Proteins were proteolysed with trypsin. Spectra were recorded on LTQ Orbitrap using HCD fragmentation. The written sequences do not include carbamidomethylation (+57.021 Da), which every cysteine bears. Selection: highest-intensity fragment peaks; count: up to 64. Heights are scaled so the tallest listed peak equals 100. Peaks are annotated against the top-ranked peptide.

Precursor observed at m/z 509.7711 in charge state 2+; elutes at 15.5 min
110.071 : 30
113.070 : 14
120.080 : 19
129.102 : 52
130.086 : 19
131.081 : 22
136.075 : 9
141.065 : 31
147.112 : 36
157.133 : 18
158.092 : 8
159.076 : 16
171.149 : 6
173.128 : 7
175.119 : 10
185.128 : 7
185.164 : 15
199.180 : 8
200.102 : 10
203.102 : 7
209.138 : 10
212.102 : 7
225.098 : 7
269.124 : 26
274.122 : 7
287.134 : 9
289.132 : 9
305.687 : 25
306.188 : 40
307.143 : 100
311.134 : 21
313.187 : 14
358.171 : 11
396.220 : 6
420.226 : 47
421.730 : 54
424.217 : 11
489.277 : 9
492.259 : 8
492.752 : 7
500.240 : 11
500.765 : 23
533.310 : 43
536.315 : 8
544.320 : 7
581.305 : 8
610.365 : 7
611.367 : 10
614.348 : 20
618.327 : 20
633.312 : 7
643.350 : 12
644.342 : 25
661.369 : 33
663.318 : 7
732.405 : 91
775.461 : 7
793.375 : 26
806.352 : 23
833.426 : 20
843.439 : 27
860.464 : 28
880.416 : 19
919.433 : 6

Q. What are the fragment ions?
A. {"129.102": "y1-H2O", "130.086": "y1-NH3", "131.081": "a2", "141.065": "b2-H2O", "147.112": "y1", "159.076": "b2", "200.102": "int. QA", "269.124": "b3-H2O", "274.122": "int. IC", "287.134": "b3", "289.132": "y2-H2O", "307.143": "y2", "313.187": "int. AQL", "358.171": "b4", "420.226": "y3", "500.765": "precursor-H2O^2", "533.310": "y4", "581.305": "b6-H2O", "644.342": "y5-NH3", "661.369": "y5", "732.405": "y6", "843.439": "y7-NH3", "860.464": "y7"}

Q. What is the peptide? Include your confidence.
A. GTQAQLICK (confidence 99%)

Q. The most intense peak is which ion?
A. For m/z 307.143, the assignment is y2: the last 2 residues (CK), charge 1+.

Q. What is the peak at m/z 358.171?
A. The m/z 358.171 peak is b4, meaning the first 4 residues (GTQA), charge 1+.

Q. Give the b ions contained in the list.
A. b2, b3 and b4.